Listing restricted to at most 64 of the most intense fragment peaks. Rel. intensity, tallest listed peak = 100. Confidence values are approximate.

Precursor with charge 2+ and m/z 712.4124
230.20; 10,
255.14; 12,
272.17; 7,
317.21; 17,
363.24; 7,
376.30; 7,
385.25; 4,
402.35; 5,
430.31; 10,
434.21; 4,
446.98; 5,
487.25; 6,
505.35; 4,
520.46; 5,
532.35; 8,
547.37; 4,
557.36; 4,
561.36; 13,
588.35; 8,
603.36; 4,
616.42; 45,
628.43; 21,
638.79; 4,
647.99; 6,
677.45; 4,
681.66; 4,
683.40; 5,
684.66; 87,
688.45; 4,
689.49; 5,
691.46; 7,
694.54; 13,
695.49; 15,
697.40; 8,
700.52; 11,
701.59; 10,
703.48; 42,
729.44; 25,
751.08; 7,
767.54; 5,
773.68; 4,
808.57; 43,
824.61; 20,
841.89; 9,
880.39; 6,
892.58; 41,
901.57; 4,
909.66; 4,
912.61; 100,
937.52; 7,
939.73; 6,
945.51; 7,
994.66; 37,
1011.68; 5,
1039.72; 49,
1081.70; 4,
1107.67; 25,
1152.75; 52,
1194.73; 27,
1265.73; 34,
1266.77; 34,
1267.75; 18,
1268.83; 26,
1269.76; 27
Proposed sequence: (tmt)-SLGELYFLPR [99%]
Precursor mass error: +2.0 ppm
Explained intensity: 44%
Bond coverage: 8 of 9
Taxon: Homo sapiens
Neutral mass: 1422.810 Da
Order not shown by the fragments: P9-R10
Marked peaks: y2-NH3+ = 255.14, y2+ = 272.17, b1+ = 317.21, y3+ = 385.25, a2+ = 402.35, b2+ = 430.31, b3+ = 487.25, y4+ = 532.35, a4+ = 588.35, b4+ = 616.42, y5-H2O+ = 677.45, y5+ = 695.49, precursor-H2O++ = 703.48, b5+ = 729.44, y6+ = 808.57, b6+ = 892.58, y7+ = 937.52, y8+ = 994.66, a7+ = 1011.68, b7+ = 1039.72, y9+ = 1107.67, b8+ = 1152.75

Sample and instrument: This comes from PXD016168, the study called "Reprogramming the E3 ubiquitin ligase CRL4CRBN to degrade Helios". Biological source: Homo sapiens. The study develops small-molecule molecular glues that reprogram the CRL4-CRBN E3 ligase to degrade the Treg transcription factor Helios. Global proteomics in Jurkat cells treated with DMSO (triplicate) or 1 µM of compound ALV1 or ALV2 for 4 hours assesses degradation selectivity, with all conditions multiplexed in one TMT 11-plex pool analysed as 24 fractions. The proteins were cleaved with trypsin. Acquisition: CID on Orbitrap Fusion Lumos. MS2 resolution: low (0.5 m/z tolerance).